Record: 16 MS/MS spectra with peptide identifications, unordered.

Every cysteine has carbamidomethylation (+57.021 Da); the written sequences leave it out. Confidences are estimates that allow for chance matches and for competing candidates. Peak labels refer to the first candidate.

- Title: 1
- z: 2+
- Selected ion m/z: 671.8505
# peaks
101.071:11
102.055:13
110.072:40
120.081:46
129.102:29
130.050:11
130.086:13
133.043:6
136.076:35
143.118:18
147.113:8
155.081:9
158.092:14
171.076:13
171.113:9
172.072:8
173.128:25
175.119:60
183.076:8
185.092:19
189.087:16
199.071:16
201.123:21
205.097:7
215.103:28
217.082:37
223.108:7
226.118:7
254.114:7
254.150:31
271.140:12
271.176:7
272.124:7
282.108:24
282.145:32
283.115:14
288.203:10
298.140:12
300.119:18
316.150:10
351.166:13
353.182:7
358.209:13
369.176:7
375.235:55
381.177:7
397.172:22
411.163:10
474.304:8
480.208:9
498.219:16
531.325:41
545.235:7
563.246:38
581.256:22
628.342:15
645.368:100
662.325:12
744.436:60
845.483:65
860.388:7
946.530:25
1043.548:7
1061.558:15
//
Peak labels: 175.119 [y1 +R], 288.203 [y2 +I], 375.235 [y3 +S], 474.304 [y4 +V], 531.325 [y5 +G], 645.368 [y6 +N], 744.436 [y7 +V], 845.483 [y8 +T], 946.530 [y9 +T], 1061.558 [y10 +D], 183.076 [b2 +[Gln->pyro-Glu]-QA], 282.145 [b3 +V], 397.172 [b4 +D], 498.219 [b5 +T], 158.092 [y1-NH3], 271.176 [y2-NH3], 358.209 [y3-NH3], 628.342 [y6-NH3], 1043.548 [y10-H2O], 480.208 [b5-H2O], 581.256 [b6-H2O], 155.081 [a2], 254.150 [a3], 369.176 [a4], 143.118 [int. AV-CO], 171.113 [int. AV], 172.072 [int. NG], 173.128 [int. TV-CO], 189.087 [int. DT-CO], 199.071 [int. DT-H2O], 201.123 [int. TV], 215.103 [int. VD], 217.082 [int. DT], 271.140 [int. VNG], 298.140 [int. VDT-H2O], 316.150 [int. VDT], 101.071 [imm Q]
Top candidate: [Gln->pyro-Glu]-QAVDTTVNGVSIR
Reliability: firm
Modified residues: cyclisation to pyroglutamate on the N-terminus; Monoisotopic mass: 1341.6888 Da; Error: -1.8 ppm

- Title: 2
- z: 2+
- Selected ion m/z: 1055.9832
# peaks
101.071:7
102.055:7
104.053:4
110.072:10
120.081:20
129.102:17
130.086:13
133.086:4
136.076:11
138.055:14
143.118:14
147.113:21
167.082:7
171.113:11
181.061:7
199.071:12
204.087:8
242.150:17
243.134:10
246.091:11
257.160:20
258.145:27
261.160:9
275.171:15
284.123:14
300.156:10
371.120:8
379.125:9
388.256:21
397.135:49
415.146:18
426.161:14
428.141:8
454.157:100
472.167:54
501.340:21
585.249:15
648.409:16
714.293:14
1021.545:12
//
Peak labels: 147.113 [y1 +K], 275.171 [y2 +Q], 388.256 [y3 +L], 501.340 [y4 +L], 648.409 [y5 +F], 1021.545 [y9], 199.071 [b2 +[Gln->pyro-Glu]-QS], 415.146 [b4 +DT], 472.167 [b5 +G], 585.249 [b6 +L], 714.293 [b7 +E], 129.102 [y1-H2O], 130.086 [y1-NH3], 257.160 [y2-H2O], 258.145 [y2-NH3], 181.061 [b2-H2O], 397.135 [b4-H2O], 454.157 [b5-H2O], 143.118 [int. GL-CO], 171.113 [int. GL], 242.150 [int. LQ], 243.134 [int. LE], 246.091 [int. MN], 261.160 [int. FL], 300.156 [int. GLE], 101.071 [imm Q], 102.055 [imm E], 104.053 [imm M], 120.081 [imm F]
Top candidate: [Gln->pyro-Glu]-QSDTGLEMNMGNAMFLLQK
Reliability: firm
Modified residues: cyclisation to pyroglutamate on the N-terminus; Monoisotopic mass: 2109.9533 Da; Error: -0.7 ppm; Protein's organism: Rattus norvegicus

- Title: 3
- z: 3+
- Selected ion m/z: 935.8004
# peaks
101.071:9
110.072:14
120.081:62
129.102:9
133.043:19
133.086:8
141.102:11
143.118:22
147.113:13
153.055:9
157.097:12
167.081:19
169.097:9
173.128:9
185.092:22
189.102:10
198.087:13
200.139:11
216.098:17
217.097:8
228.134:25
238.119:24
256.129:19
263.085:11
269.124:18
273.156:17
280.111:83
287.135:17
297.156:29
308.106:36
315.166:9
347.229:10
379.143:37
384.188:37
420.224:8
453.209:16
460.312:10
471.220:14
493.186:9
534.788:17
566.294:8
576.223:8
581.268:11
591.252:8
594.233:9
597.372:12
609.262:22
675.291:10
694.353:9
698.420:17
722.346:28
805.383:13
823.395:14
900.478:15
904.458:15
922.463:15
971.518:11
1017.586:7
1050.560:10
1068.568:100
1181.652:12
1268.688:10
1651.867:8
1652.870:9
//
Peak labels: 147.113 [y1 +K], 347.229 [y3 +TV], 460.312 [y4 +L], 597.372 [y5 +H], 698.420 [y6 +T], 900.478 [y8 +SD], 971.518 [y9 +A], 1068.568 [y10 +P], 534.788 [y10²⁺], 1181.652 [y11 +L], 1268.688 [y12 +S], 1651.867 [y16], 308.106 [b2 +CF], 379.143 [b3 +A], 493.186 [b4 +N], 594.233 [b5 +T], 129.102 [y1-H2O], 1050.560 [y10-H2O], 576.223 [b5-H2O], 675.291 [b6-H2O], 133.043 [a1], 280.111 [a2], 141.102 [int. PA-CO], 157.097 [int. PS-CO], 167.081 [int. PS-H2O], 169.097 [int. PA], 185.092 [int. PS], 198.087 [int. NT-H2O], 200.139 [int. NL-CO], 216.098 [int. NT], 228.134 [int. NL], 238.119 [int. PSA-H2O], 256.129 [int. PSA], 269.124 [int. ANT-H2O], 287.135 [int. ANT], 297.156 [int. NTV-H2O], 315.166 [int. NTV], 384.188 [int. PSAQ], 471.220 [int. PSAQS], 609.262 [int. PASDTH], 101.071 [imm Q], 110.072 [imm H], 120.081 [imm F], 1652.870 [y16 iso1]
Top candidate: CFANTVNLSFPSAQSLPASDTHLTVK
Reliability: firm
Modified residues: only the fixed ones; Monoisotopic mass: 2804.3803 Da; Error: -0.3 ppm

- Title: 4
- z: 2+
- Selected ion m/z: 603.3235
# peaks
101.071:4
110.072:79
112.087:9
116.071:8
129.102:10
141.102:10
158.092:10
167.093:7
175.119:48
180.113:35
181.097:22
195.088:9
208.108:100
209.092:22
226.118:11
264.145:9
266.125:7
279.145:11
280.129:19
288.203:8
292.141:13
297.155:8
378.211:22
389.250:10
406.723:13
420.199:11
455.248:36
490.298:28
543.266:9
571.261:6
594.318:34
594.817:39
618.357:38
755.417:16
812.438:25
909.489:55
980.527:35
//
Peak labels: 175.119 [y1 +R], 288.203 [y2 +L], 389.250 [y3 +T], 490.298 [y4 +T], 618.357 [y5 +Q], 755.417 [y6 +H], 378.211 [y6²⁺], 812.438 [y7 +G], 406.723 [y7²⁺], 909.489 [y8 +P], 455.248 [y8²⁺], 980.527 [y9 +A], 226.118 [b2 +QP], 297.155 [b3 +A], 158.092 [y1-NH3], 208.108 [b2-H2O], 209.092 [b2-NH3], 279.145 [b3-H2O], 280.129 [b3-NH3], 571.261 [b6-NH3], 101.071 [a1], 594.318 [parent-H2O²⁺], 167.093 [int. GH-CO], 195.088 [int. GH], 266.125 [int. HQ], 292.141 [int. PGH], 420.199 [int. PGHQ], 110.072 [imm H], 112.087 [imm R-NH3], 594.817 [parent-H2O²⁺ iso1]
Top candidate: QPAPGHQTTLR
Reliability: firm
Modified residues: none; Monoisotopic mass: 1204.6313 Da; Error: +1.0 ppm; Protein's organism: Rattus norvegicus

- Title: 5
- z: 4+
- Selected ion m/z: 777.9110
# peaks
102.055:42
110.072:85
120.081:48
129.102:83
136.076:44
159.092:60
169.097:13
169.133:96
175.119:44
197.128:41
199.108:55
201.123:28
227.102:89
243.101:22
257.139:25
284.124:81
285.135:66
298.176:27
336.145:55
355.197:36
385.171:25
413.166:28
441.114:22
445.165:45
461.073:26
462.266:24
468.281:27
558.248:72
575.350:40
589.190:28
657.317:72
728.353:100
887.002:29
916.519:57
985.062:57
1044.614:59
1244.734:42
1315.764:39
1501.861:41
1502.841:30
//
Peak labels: 175.119 [y1 +R], 462.266 [y4 +SSI], 575.350 [y5 +L], 916.519 [y8 +NNI], 1044.614 [y9 +K], 1244.734 [y11 +SL], 1315.764 [y12 +A], 887.002 [y16²⁺], 985.062 [y18²⁺ +PV], 285.135 [b2 +HF], 445.165 [b3 +C], 558.248 [b4 +I], 657.317 [b5 +V], 728.353 [b6 +A], 257.139 [a2], 169.097 [int. AP], 169.133 [int. PV-CO], 197.128 [int. PV], 199.108 [int. PE-CO], 201.123 [int. VT], 227.102 [int. PE], 284.124 [int. PEG], 298.176 [int. PVT], 355.197 [int. PVTG], 413.166 [int. PEGE], 468.281 [int. PVTGI], 102.055 [imm E], 110.072 [imm H], 120.081 [imm F], 159.092 [imm W]
Top candidate: HFCIVAPEGEPVTGIWASLKNNILSSIR
Reliability: firm
Modified residues: only the fixed ones; Monoisotopic mass: 3107.6226 Da; Error: -2.5 ppm; Protein's organism: Rattus norvegicus

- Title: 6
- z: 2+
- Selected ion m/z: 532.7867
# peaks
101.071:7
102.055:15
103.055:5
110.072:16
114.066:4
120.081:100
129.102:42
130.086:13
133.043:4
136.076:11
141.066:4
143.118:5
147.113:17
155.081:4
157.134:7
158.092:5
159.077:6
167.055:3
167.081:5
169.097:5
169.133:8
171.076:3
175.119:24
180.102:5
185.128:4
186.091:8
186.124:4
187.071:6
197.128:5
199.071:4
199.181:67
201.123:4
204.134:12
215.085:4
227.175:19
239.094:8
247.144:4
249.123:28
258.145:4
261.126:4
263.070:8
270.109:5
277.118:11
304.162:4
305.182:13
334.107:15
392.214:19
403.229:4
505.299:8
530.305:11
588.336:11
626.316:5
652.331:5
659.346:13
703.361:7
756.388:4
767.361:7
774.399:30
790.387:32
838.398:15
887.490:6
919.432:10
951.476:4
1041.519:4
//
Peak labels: 147.113 [y1 +K], 204.134 [y2 +G], 305.182 [y3 +T], 392.214 [y4 +S], 505.299 [y5 +L], 652.331 [y6 +M[Oxidation]], 767.361 [y7 +D], 838.398 [y8 +A], 951.476 [y9 +L], 227.175 [b2 +LL], 129.102 [y1-H2O], 130.086 [y1-NH3], 186.124 [y2-H2O], 588.336 [y6-CH4SO], 703.361 [y7-CH4SO], 774.399 [y8-CH4SO], 199.181 [a2], 334.107 [int. ADM[Oxidation]]
Top candidate: LLADM[Oxidation]LSTGK
Reliability: firm
Modified residues: oxidation on M5; Monoisotopic mass: 1063.5583 Da; Error: +0.5 ppm

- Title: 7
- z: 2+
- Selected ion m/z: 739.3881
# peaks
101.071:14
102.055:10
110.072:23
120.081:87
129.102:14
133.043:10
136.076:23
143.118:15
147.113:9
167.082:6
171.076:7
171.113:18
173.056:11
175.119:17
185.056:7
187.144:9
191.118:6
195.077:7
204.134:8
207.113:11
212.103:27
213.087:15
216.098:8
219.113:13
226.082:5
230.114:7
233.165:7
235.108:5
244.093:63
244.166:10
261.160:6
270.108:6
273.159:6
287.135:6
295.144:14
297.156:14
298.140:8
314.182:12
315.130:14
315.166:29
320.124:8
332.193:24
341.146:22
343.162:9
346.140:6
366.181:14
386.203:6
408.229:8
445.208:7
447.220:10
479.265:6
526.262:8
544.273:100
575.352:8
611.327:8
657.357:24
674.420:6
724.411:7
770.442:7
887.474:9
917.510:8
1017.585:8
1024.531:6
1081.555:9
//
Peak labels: 147.113 [y1 +K], 204.134 [y2 +G], 332.193 [y3 +Q], 447.220 [y4 +D], 544.273 [y5 +P], 657.357 [y6 +L], 770.442 [y7 +I], 917.510 [y8 +F], 173.056 [b2 +GD], 244.093 [b3 +A], 343.162 [b4 +V], 129.102 [y1-H2O], 314.182 [y3-H2O], 315.166 [y3-NH3], 526.262 [y5-H2O], 226.082 [b3-H2O], 216.098 [a3], 143.118 [int. AV-CO], 171.113 [int. AV], 191.118 [int. AF-CO], 213.087 [int. PD], 219.113 [int. AF], 233.165 [int. FI-CO], 261.160 [int. FI], 295.144 [int. FF], 341.146 [int. PDQ], 366.181 [int. AFF], 408.229 [int. FFI], 479.265 [int. AFFI], 101.071 [imm Q], 120.081 [imm F]
Top candidate: GDAVAFFILPDQGK
Reliability: firm
Modified residues: none; Monoisotopic mass: 1476.7613 Da; Error: +0.2 ppm; Protein's organism: Rattus norvegicus

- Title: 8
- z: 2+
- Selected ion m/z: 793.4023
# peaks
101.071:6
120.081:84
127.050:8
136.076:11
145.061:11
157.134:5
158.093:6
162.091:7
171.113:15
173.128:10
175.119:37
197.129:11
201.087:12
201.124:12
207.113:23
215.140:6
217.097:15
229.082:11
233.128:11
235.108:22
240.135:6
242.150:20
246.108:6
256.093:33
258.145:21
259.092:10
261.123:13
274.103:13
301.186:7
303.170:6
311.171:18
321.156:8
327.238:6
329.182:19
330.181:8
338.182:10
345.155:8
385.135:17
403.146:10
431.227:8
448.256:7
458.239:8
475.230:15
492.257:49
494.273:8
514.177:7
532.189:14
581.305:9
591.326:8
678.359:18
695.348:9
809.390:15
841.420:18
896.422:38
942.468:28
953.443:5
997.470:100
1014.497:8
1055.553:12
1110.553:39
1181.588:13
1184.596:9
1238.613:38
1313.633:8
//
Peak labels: 175.119 [y1 +R], 338.182 [y2 +Y], 494.273 [y4 +GV], 581.305 [y5 +S], 695.348 [y6 +N], 809.390 [y7 +N], 896.422 [y8 +S], 997.470 [y9 +T], 1110.553 [y10 +I], 1181.588 [y11 +A], 1238.613 [y12 +G], 235.108 [b2 +FS], 158.093 [y1-NH3], 321.156 [y2-NH3], 217.097 [b2-H2O], 330.181 [b3-H2O], 458.239 [b5-H2O], 207.113 [a2], 127.050 [int. SG-H2O], 145.061 [int. SG], 171.113 [int. LG], 173.128 [int. SL-CO], 197.129 [int. IT-H2O], 201.124 [int. SL], 215.140 [int. IT], 240.135 [int. SLG-H2O], 242.150 [int. LGA], 258.145 [int. SLG], 329.182 [int. SLGA], 120.081 [imm F], 136.076 [imm Y]
Top candidate: FSLGAITSNNSGVYR
Reliability: firm
Modified residues: none; Monoisotopic mass: 1584.7896 Da; Error: +0.3 ppm; Protein's organism: Rattus norvegicus

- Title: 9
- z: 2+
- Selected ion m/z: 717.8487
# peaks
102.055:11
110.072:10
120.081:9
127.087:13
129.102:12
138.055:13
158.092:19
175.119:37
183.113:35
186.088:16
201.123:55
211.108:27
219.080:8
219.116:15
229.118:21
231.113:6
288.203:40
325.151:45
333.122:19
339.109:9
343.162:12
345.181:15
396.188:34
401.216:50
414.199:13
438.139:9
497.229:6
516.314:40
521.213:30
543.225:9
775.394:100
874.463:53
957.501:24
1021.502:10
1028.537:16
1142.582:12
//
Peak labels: 175.119 [y1 +R], 288.203 [y2 +L], 516.314 [y4 +VE], 775.394 [y7 +GSD], 874.463 [y8 +V], 1021.502 [y9 +M[Oxidation]], 229.118 [b2 +EV], 343.162 [b3 +N], 414.199 [b4 +A], 158.092 [y1-NH3], 957.501 [y9-CH4SO], 1028.537 [y10-CH4SO], 1142.582 [y11-CH4SO], 211.108 [b2-H2O], 325.151 [b3-H2O], 396.188 [b4-H2O], 543.225 [b5-H2O], 102.055 [a1], 201.123 [a2], 186.088 [int. NA], 219.080 [int. AM[Oxidation]], 333.122 [int. NAM[Oxidation]]
Top candidate: EVNAM[Oxidation]VGSDVELR
Reliability: firm
Modified residues: oxidation on M5; Monoisotopic mass: 1433.6820 Da; Error: +0.6 ppm

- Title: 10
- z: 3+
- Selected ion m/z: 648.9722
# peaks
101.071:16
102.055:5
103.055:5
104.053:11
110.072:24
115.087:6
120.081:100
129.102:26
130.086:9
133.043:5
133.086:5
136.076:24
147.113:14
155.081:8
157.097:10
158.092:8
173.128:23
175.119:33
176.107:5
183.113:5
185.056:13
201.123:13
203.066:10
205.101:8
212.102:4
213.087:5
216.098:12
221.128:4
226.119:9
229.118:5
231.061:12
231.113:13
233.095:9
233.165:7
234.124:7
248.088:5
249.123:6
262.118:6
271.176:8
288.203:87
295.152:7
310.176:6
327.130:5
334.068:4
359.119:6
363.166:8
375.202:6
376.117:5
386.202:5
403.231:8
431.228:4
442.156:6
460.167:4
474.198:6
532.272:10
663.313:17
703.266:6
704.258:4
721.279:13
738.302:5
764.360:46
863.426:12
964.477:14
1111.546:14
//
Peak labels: 175.119 [y1 +R], 288.203 [y2 +L], 403.231 [y3 +D], 532.272 [y4 +E], 663.313 [y5 +M], 764.360 [y6 +T], 863.426 [y7 +V], 964.477 [y8 +T], 1111.546 [y9 +F], 231.061 [b2 +DD], 359.119 [b3 +Q], 460.167 [b4 +T], 721.279 [b6 +NF], 158.092 [y1-NH3], 271.176 [y2-NH3], 386.202 [y3-NH3], 442.156 [b4-H2O], 703.266 [b6-H2O], 704.258 [b6-NH3], 203.066 [a2], 173.128 [int. TV-CO], 183.113 [int. TV-H2O], 201.123 [int. TV], 205.101 [int. TM-CO], 216.098 [int. TN], 221.128 [int. FT-CO], 229.118 [int. DL], 231.113 [int. FT-H2O], 233.095 [int. TM], 234.124 [int. NF-CO], 249.123 [int. FT], 262.118 [int. NF], 363.166 [int. TNF], 375.202 [int. NFI], 376.117 [int. MED], 101.071 [imm Q], 102.055 [imm E], 104.053 [imm M], 120.081 [imm F]
Top candidate: DDQTNFIFTVTMEDLR
Reliability: firm
Modified residues: none; Monoisotopic mass: 1943.8935 Da; Error: +0.7 ppm; Protein's organism: Rattus norvegicus

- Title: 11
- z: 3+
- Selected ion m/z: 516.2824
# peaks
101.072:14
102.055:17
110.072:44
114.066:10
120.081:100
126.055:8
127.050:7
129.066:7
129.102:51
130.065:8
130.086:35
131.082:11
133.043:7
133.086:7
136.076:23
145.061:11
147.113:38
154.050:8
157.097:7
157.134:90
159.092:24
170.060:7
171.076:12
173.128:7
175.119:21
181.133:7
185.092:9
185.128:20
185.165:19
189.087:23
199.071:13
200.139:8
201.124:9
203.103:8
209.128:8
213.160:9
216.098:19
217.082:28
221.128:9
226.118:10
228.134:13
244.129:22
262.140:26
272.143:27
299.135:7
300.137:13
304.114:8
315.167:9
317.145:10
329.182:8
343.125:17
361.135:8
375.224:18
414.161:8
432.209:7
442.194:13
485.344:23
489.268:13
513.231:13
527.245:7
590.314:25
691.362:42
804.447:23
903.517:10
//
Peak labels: 147.113 [y1 +K], 262.140 [y2 +D], 375.224 [y3 +L], 489.268 [y4 +N], 590.314 [y5 +T], 691.362 [y6 +T], 804.447 [y7 +L], 903.517 [y8 +V], 185.128 [b2 +AI], 129.102 [y1-H2O], 130.086 [y1-NH3], 244.129 [y2-H2O], 527.245 [b6-H2O], 157.134 [a2], 299.135 [int. TTN-H2O], 304.114 [int. SES], 317.145 [int. TTN], 329.182 [int. TNL], 361.135 [int. SESG], 102.055 [imm E]
Top candidate: AISESGVVLTTNLDK
Reliability: firm
Modified residues: none; Monoisotopic mass: 1545.8250 Da; Error: +0.2 ppm; Protein's organism: Rattus norvegicus

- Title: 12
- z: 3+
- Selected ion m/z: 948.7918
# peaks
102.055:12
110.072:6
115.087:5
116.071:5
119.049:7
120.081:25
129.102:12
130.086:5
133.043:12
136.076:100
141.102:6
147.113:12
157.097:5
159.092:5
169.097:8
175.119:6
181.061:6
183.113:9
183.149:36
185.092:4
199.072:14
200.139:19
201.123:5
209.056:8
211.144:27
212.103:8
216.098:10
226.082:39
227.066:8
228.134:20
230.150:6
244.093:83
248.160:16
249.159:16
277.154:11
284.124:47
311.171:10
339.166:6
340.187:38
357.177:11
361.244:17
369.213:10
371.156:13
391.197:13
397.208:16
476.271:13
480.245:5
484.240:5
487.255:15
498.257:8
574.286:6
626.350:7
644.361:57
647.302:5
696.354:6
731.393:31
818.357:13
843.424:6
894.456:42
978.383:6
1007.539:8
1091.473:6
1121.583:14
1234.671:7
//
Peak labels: 147.113 [y1 +K], 248.160 [y2 +T], 361.244 [y3 +L], 476.271 [y4 +D], 644.361 [y6 +PA], 731.393 [y7 +S], 894.456 [y8 +Y], 1007.539 [y9 +I], 1121.583 [y10 +N], 1234.671 [y11 +L], 244.093 [b2 +EN], 357.177 [b3 +I], 696.354 [b6 +PLE], 843.424 [b7 +F], 129.102 [y1-H2O], 130.086 [y1-NH3], 230.150 [y2-H2O], 116.071 [y2-NH3²⁺], 626.350 [y6-H2O], 226.082 [b2-H2O], 227.066 [b2-NH3], 339.166 [b3-H2O], 102.055 [a1], 216.098 [a2], 141.102 [int. PA-CO], 157.097 [int. SP-CO], 169.097 [int. PA], 183.149 [int. IP-CO], 185.092 [int. SP], 200.139 [int. NI-CO], 211.144 [int. IP], 228.134 [int. NI], 249.159 [int. LY-CO], 277.154 [int. LY], 284.124 [int. PAD], 340.187 [int. PLE], 371.156 [int. SPAD], 391.197 [int. YLN], 397.208 [int. PADL], 487.255 [int. PLEF], 498.257 [int. PADLT], 574.286 [int. PLEFS], 120.081 [imm F], 133.043 [imm C(cam)], 136.076 [imm Y]
Top candidate: ENIPLEFSEDCLYLNIYSPADLTK
Reliability: firm
Modified residues: only the fixed ones; Monoisotopic mass: 2843.3575 Da; Error: -1.4 ppm; Protein's organism: Rattus norvegicus

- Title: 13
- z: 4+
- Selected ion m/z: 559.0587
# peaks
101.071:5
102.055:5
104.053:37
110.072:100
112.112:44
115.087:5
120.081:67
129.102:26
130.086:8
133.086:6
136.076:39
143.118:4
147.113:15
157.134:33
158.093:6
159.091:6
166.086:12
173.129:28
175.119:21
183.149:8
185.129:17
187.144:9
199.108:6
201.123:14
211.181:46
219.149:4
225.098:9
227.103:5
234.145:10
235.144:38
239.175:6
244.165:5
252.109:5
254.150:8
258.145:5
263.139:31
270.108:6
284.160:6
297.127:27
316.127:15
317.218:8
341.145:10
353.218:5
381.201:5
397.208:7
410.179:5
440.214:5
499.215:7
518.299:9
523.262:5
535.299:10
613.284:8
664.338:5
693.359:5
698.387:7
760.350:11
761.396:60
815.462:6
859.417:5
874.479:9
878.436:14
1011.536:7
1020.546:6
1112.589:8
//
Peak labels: 175.119 [y1 +R], 535.299 [y4 +NVF], 664.338 [y5 +E], 761.396 [y6 +P], 381.201 [y6²⁺], 874.479 [y7 +L], 1011.536 [y8 +H], 1112.589 [y9 +T], 185.129 [b2 +LA], 158.093 [y1-NH3], 254.150 [b3-H2O], 157.134 [a2], 244.165 [a3], 341.145 [int. PEN], 410.179 [int. SHNA], 440.214 [int. PENV], 102.055 [imm E], 110.072 [imm H], 120.081 [imm F]
Top candidate: LASLTLSHNAITHLPENVFR
Reliability: good
Modified residues: none; Monoisotopic mass: 2232.2015 Da; Error: +1.9 ppm; Protein's organism: Rattus norvegicus

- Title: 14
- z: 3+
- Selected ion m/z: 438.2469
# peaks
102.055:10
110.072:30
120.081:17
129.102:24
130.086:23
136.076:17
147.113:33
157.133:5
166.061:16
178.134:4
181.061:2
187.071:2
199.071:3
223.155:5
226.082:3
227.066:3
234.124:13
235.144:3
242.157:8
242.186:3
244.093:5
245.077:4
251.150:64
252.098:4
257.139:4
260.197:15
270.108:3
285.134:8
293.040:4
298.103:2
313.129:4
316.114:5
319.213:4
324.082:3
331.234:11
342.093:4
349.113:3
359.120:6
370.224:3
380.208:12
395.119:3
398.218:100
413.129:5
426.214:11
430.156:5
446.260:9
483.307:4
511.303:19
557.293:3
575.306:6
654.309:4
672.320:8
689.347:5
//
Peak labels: 147.113 [y1 +K], 260.197 [y2 +L], 331.234 [y3 +A], 446.260 [y4 +D], 575.306 [y5 +E], 689.347 [y6 +N], 251.150 [b2 +IH], 398.218 [b3 +F], 511.303 [b4 +L], 129.102 [y1-H2O], 130.086 [y1-NH3], 242.186 [y2-H2O], 557.293 [y5-H2O], 672.320 [y6-NH3], 380.208 [b3-H2O], 223.155 [a2], 370.224 [a3], 483.307 [a4], 187.071 [int. DA], 226.082 [int. NE-H2O], 227.066 [int. ED-H2O], 244.093 [int. NE], 245.077 [int. ED], 257.139 [int. HF-CO], 285.134 [int. HF], 298.103 [int. EDA-H2O], 316.114 [int. EDA], 359.120 [int. NED], 430.156 [int. NEDA], 102.055 [imm E], 110.072 [imm H], 120.081 [imm F]
Top candidate: IHFLLNEDALK
Reliability: firm
Modified residues: none; Monoisotopic mass: 1311.7187 Da; Error: +0.1 ppm

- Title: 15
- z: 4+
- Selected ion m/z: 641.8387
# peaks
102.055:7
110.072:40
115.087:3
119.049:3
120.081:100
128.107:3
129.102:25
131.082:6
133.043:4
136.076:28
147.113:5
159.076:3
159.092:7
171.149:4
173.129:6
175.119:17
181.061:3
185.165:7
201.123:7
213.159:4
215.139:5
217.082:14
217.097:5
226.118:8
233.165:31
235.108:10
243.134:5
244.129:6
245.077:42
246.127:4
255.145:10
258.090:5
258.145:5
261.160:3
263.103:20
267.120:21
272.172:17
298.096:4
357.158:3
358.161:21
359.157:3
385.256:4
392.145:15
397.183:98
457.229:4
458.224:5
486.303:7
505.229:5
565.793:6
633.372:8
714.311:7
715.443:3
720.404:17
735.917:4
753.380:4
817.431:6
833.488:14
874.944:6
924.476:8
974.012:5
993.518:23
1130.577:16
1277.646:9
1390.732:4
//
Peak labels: 175.119 [y1 +R], 272.172 [y2 +P], 385.256 [y3 +I], 486.303 [y4 +T], 633.372 [y5 +F], 720.404 [y6 +S], 833.488 [y7 +L], 993.518 [y8 +C], 1130.577 [y9 +H], 565.793 [y9²⁺], 1277.646 [y10 +F], 1390.732 [y11 +L], 753.380 [y12²⁺ +D], 817.431 [y13²⁺ +K], 874.944 [y14²⁺ +D], 924.476 [y15²⁺ +V], 974.012 [y16²⁺ +V], 261.160 [b2 +LF], 505.229 [b4 +DE], 255.145 [y2-NH3], 233.165 [a2], 173.129 [int. LS-CO], 185.165 [int. LV-CO], 201.123 [int. LS], 213.159 [int. LV], 215.139 [int. TI], 217.082 [int. DE-CO], 217.097 [int. SF-H2O], 235.108 [int. SF], 243.134 [int. EL], 244.129 [int. DK], 245.077 [int. DE], 263.103 [int. FD], 298.096 [int. HC], 358.161 [int. DEL], 359.157 [int. DKD], 392.145 [int. FDE], 457.229 [int. DELV], 458.224 [int. VDKD], 102.055 [imm E], 110.072 [imm H], 120.081 [imm F], 133.043 [imm C(cam)]
Top candidate: LFDELVVDKDLFHCLSFTIPR
Reliability: firm
Modified residues: only the fixed ones; Monoisotopic mass: 2563.3145 Da; Error: +4.4 ppm

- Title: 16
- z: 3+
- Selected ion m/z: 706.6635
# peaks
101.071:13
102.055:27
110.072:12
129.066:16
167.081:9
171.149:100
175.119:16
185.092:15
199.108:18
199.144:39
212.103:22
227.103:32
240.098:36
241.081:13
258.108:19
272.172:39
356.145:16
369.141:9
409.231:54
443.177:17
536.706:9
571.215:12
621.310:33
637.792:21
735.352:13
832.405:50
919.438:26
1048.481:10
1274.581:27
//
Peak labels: 175.119 [y1 +R], 272.172 [y2 +P], 409.231 [y3 +H], 621.310 [y5 +PD], 735.352 [y6 +N], 832.405 [y7 +P], 919.438 [y8 +S], 1048.481 [y9 +E], 1274.581 [y11 +PE], 637.792 [y11²⁺], 199.144 [b2 +VV], 171.149 [a2], 167.081 [int. SP-H2O], 185.092 [int. SP], 199.108 [int. TP], 212.103 [int. PN], 227.103 [int. PE], 240.098 [int. EQ-H2O], 258.108 [int. EQ], 356.145 [int. PEE], 443.177 [int. PEES], 101.071 [imm Q], 102.055 [imm E], 110.072 [imm H]
Top candidate: VVEQEGTTPEESPNPDHPR
Reliability: firm
Modified residues: none; Monoisotopic mass: 2116.9661 Da; Error: +1.2 ppm; Protein's organism: Rattus norvegicus

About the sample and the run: Sample species: Rattus norvegicus. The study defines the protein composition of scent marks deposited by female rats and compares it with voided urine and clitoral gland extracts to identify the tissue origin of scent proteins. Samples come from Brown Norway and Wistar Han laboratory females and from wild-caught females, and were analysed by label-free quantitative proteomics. Protease used: trypsin.